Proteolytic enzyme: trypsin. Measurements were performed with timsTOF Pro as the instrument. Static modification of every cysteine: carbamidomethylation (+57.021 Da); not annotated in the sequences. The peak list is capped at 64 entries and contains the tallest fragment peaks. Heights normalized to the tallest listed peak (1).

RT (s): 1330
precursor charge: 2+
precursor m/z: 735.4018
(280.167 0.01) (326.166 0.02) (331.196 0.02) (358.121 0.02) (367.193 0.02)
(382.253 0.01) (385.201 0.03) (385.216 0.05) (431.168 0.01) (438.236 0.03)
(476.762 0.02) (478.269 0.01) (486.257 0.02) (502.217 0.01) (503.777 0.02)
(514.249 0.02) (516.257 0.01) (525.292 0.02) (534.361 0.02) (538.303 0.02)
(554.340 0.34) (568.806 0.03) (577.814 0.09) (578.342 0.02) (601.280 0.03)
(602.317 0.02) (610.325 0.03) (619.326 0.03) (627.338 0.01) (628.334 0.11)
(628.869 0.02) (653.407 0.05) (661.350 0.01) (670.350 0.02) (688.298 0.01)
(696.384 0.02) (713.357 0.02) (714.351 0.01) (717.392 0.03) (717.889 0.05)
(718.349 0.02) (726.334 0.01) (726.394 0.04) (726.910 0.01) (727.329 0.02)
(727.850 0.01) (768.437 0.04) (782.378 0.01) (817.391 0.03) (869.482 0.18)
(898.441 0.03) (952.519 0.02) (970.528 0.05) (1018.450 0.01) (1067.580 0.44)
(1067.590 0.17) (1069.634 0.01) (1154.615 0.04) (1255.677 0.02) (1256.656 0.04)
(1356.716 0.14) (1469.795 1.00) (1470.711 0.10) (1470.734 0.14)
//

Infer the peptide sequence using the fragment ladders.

Taking the precursor at m/z 735.4018 with its charge of 2+, we get a neutral mass of 1468.789 Da.

y ladder, read from the C-terminal end, beginning with water plus a proton (19.018):
y? 554.340: +535.322 = a gap, not read here
y? 653.407: +99.067 = V
y? 768.437: +115.030 = D
y? 869.482: +101.045 = T
y? 970.528: +101.046 = T
y? 1067.580: +97.052 = P
y? 1154.615: +87.035 = S
y? 1255.677: +101.062 = T
y? 1356.716: +101.039 = T
Difference between MH+ and the last y ion: 113.08 = L/I

Reading, N- to C-terminus: LTTSPTTDV[gap 535.322] (unresolved stretches are given as masses). Mass does not tell L from I, so L stands for either.

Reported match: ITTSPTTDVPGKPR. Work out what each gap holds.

The gap of 535.322 is PGKPR, calculated 535.323.
Its calculated mass is 1468.789 Da, and the precursor gives 1468.789.

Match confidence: confident
What each peak is: y3-18 382.253, b4-18 385.201, y9-18^2+ 476.762, PTTDV internal 514.249, y10-18^2+ 525.292, y5 554.340, y11-18^2+ 568.806, y11^2+ 577.814, y12-18^2+ 619.326, y12^2+ 628.334, y6 653.407, y13-17^2+ 670.350, prec-18^2+ 726.394, y7 768.437, b8 817.391, y8 869.482, b9-18 898.441, y9-18 952.519, y9 970.528, y10 1067.580, y11 1154.615, y12 1255.677, y13 1356.716, prec 1469.795